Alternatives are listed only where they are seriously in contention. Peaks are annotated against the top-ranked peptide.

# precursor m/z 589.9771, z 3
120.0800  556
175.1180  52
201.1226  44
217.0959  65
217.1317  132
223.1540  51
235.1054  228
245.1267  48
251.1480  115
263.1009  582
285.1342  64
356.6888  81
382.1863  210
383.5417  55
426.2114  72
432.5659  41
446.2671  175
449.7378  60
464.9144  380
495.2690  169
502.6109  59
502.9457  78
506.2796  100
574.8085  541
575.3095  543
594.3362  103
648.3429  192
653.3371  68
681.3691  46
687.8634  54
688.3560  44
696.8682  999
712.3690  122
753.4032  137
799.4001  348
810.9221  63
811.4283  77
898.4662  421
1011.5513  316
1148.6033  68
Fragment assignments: imm. F = 120.0800, y1 = 175.1180, internal PF-CO = 217.1317, internal HL-CO = 223.1540, a2 = 235.1054, internal PF = 245.1267, internal HL = 251.1480, b2 = 263.1009, internal FH = 285.1342, y6^2 = 356.6888, internal PFH = 382.1863, y4 = 446.2671, y8^2 = 449.7378, y12^3 = 464.9144, internal IPFH = 495.2690, y13^3 = 502.6109, y13^3 isotope = 502.9457, y9^2 = 506.2796, y10^2 = 574.8085, y5 = 575.3095, internal PFHLV = 594.3362, y11^2 = 648.3429, internal PFHLVS = 681.3691, y12-H2O^2 = 687.8634, y12-NH3^2 = 688.3560, y12^2 = 696.8682, y6 = 712.3690, y13^2 = 753.4032, y7 = 799.4001, y14^2 = 810.9221, y14^2 isotope = 811.4283, y8 = 898.4662, y9 = 1011.5513, y10 = 1148.6033
Suggested sequence: FDIPFHLVSHEGLTR - high
Cleavages seen: 12 of 14; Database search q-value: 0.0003; Precursor neutral mass: 1766.909 Da

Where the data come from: Protease: trypsin. Peptides were fragmented with HCD and the spectra were recorded on Orbitrap Exploris 480.